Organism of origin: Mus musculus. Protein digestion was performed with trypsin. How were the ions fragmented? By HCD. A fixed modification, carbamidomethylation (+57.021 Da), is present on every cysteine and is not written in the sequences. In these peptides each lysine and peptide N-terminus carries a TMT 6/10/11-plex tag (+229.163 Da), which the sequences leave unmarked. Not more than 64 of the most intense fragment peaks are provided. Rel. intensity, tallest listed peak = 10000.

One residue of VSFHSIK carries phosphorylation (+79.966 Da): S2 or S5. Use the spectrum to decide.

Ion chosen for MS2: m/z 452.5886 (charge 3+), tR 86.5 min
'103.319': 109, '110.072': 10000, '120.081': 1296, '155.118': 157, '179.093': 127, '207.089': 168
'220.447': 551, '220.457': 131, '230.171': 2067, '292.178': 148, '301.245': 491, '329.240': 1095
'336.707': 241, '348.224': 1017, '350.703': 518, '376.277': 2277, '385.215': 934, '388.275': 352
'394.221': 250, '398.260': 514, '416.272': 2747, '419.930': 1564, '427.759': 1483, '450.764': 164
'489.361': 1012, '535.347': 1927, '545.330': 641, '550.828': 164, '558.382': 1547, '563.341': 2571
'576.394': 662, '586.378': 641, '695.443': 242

The site that agrees with b4^2 at 350.703, b2 at 416.272 and b3 at 563.341 is S5 and not S2. The site is S5, that is, VSFHS(ph)IK.

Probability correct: 99%
Explained peaks: 110.07 imm. H, 416.27 b2, 563.34 b3, 376.28 y1, 230.17 whole tag, 535.35 a3, 419.93 parent-H3PO4^3, 558.38 y3-H3PO4, 120.08 imm. F, 329.24 b1, 348.22 y4-H3PO4^2, 489.36 y2, 385.22 b5-H3PO4^2, 545.33 b3-H2O, 350.70 b4^2, 398.26 b2-H2O, 301.25 a1, 388.28 a2, 695.44 y4-H3PO4